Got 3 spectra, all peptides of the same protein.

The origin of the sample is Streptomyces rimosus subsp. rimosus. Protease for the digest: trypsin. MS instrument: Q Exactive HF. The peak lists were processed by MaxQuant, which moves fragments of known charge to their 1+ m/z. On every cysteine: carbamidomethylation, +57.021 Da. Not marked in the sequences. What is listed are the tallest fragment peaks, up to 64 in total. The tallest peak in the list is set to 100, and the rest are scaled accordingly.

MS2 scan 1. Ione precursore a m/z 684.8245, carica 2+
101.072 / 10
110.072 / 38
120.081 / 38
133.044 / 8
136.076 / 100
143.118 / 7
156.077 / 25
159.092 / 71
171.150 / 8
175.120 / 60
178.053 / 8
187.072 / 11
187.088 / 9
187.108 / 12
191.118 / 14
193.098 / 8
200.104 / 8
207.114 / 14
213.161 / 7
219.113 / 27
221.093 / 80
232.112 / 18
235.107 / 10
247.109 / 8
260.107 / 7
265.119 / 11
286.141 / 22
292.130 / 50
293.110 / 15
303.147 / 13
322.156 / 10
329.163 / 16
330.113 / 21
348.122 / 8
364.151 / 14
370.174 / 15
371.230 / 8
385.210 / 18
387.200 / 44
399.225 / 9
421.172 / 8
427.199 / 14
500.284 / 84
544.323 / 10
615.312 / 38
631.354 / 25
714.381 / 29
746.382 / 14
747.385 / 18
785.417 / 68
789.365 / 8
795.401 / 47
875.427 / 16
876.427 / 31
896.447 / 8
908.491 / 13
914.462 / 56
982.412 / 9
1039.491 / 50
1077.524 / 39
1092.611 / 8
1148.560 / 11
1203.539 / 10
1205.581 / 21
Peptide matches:
1. YGAYEAVDIPDR - 99%
Assignments:
101.072 / 10 ?
110.072 / 38 ?
120.081 / 38 ?
133.044 / 8 ?
136.076 / 100 Imm-Y
143.118 / 7 ?
156.077 / 25 ?
159.092 / 71 ?
171.150 / 8 ?
175.120 / 60 y1+
178.053 / 8 ?
187.072 / 11 ?
187.088 / 9 ?
187.108 / 12 ?
191.118 / 14 ?
193.098 / 8 a2+
200.104 / 8 ?
207.114 / 14 int AY-CO
213.161 / 7 ?
219.113 / 27 ?
221.093 / 80 b2+
232.112 / 18 ?
235.107 / 10 int AY
247.109 / 8 ?
260.107 / 7 ?
265.119 / 11 ?
286.141 / 22 int AVD
292.130 / 50 b3+
293.110 / 15 ?
303.147 / 13 ?
322.156 / 10 ?
329.163 / 16 ?
330.113 / 21 ?
348.122 / 8 ?
364.151 / 14 int AYE
370.174 / 15 y3-NH3+
371.230 / 8 ?
385.210 / 18 ?
387.200 / 44 y3+
399.225 / 9 int AVDI
421.172 / 8 int GAYE
427.199 / 14 ?
500.284 / 84 y4+
544.323 / 10 ?
615.312 / 38 y5+
631.354 / 25 ?
714.381 / 29 y6+
746.382 / 14 ?
747.385 / 18 ?
785.417 / 68 y7+
789.365 / 8 ?
795.401 / 47 ?
875.427 / 16 ?
876.427 / 31 ?
896.447 / 8 y8-H2O+
908.491 / 13 ?
914.462 / 56 y8+
982.412 / 9 ?
1039.491 / 50 ?
1077.524 / 39 y9+
1092.611 / 8 ?
1148.560 / 11 y10+
1203.539 / 10 ?
1205.581 / 21 y11+

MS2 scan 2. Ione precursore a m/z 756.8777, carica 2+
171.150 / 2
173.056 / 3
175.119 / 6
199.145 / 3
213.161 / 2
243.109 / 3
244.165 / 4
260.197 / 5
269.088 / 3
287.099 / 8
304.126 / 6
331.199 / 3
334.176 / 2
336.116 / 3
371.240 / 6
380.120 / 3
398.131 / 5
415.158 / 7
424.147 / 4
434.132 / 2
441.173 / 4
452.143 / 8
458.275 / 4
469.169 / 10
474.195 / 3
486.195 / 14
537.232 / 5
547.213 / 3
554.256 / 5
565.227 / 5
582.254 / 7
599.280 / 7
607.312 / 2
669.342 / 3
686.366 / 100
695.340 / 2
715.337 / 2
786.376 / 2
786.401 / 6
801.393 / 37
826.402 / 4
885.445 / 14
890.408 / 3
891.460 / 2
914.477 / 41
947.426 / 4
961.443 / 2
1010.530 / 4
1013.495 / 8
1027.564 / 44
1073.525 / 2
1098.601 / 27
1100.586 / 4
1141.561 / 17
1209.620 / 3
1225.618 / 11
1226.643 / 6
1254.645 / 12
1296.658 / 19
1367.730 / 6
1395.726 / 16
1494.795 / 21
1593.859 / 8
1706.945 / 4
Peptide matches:
1. DGNQALIDPMSPVR - 99%
Assignments:
171.150 / 2 ?
173.056 / 3 b2+
175.119 / 6 y1+
199.145 / 3 ?
213.161 / 2 ?
243.109 / 3 int NQ
244.165 / 4 ?
260.197 / 5 ?
269.088 / 3 b3-H2O+
287.099 / 8 b3+
304.126 / 6 ?
331.199 / 3 ?
334.176 / 2 ?
336.116 / 3 ?
371.240 / 6 y3+
380.120 / 3 ?
398.131 / 5 b4-NH3+
415.158 / 7 b4+
424.147 / 4 ?
434.132 / 2 ?
441.173 / 4 ?
452.143 / 8 ?
458.275 / 4 y4+
469.169 / 10 b5-NH3+
474.195 / 3 ?
486.195 / 14 b5+
537.232 / 5 ?
547.213 / 3 ?
554.256 / 5 ?
565.227 / 5 ?
582.254 / 7 b6-NH3+
599.280 / 7 b6+
607.312 / 2 ?
669.342 / 3 y6-NH3+
686.366 / 100 y6+
695.340 / 2 b7-NH3+
715.337 / 2 ?
786.376 / 2 ?
786.401 / 6 ?
801.393 / 37 y7+
826.402 / 4 ?
885.445 / 14 ?
890.408 / 3 ?
891.460 / 2 ?
914.477 / 41 y8+
947.426 / 4 ?
961.443 / 2 ?
1010.530 / 4 y9-NH3+
1013.495 / 8 ?
1027.564 / 44 y9+
1073.525 / 2 ?
1098.601 / 27 y10+
1100.586 / 4 ?
1141.561 / 17 ?
1209.620 / 3 ?
1225.618 / 11 ?
1226.643 / 6 ?
1254.645 / 12 ?
1296.658 / 19 ?
1367.730 / 6 ?
1395.726 / 16 ?
1494.795 / 21 ?
1593.859 / 8 ?
1706.945 / 4 ?

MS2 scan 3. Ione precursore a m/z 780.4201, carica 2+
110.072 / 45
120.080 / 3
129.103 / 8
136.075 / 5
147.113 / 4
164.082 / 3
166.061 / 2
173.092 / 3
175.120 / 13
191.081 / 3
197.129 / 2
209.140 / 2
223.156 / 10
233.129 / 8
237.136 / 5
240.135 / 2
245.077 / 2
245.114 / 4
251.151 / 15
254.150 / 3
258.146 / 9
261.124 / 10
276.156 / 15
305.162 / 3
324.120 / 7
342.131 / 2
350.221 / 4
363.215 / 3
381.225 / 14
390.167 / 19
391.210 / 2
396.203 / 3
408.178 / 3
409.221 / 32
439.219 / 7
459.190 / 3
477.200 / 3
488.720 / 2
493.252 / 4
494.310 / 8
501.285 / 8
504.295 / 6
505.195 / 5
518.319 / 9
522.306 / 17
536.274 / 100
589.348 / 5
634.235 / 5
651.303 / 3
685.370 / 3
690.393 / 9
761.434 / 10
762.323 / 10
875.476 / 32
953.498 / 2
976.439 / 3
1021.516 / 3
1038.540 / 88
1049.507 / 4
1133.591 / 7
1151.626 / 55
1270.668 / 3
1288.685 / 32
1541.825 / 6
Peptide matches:
1. ATVHLYNATAPVFR - 99%
Assignments:
110.072 / 45 Imm-H
120.080 / 3 Imm-F
129.103 / 8 ?
136.075 / 5 Imm-Y
147.113 / 4 ?
164.082 / 3 ?
166.061 / 2 ?
173.092 / 3 b2+
175.120 / 13 y1+
191.081 / 3 ?
197.129 / 2 int PV
209.140 / 2 int VH-CO
223.156 / 10 int HL-CO
233.129 / 8 ?
237.136 / 5 int VH
240.135 / 2 ?
245.077 / 2 ?
245.114 / 4 ?
251.151 / 15 int HL
254.150 / 3 b3-H2O+
258.146 / 9 ?
261.124 / 10 ?
276.156 / 15 ?
305.162 / 3 y2-NH3+
324.120 / 7 ?
342.131 / 2 ?
350.221 / 4 int VHL
363.215 / 3 ?
381.225 / 14 a4+
390.167 / 19 ?
391.210 / 2 b4-H2O+
396.203 / 3 ?
408.178 / 3 ?
409.221 / 32 b4+
439.219 / 7 ?
459.190 / 3 ?
477.200 / 3 ?
488.720 / 2 ?
493.252 / 4 ?
494.310 / 8 a5+
501.285 / 8 y4-NH3+
504.295 / 6 b5-H2O+
505.195 / 5 ?
518.319 / 9 ?
522.306 / 17 b5+
536.274 / 100 ?
589.348 / 5 y5+
634.235 / 5 ?
651.303 / 3 ?
685.370 / 3 b6+
690.393 / 9 y6+
761.434 / 10 y7+
762.323 / 10 ?
875.476 / 32 y8+
953.498 / 2 ?
976.439 / 3 ?
1021.516 / 3 y9-NH3+
1038.540 / 88 y9+
1049.507 / 4 ?
1133.591 / 7 ?
1151.626 / 55 y10+
1270.668 / 3 y11-H2O+
1288.685 / 32 y11+
1541.825 / 6 ?

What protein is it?
2-isopropylmalate synthase (leuA3, A0ABY3Z7C7).

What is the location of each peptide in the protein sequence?
YGAYEAVDIPDR (35-46), DGNQALIDPMSPVR (66-79), ATVHLYNATAPVFR (149-162).

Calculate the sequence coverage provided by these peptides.
7% coverage, from 40 of 592 residues.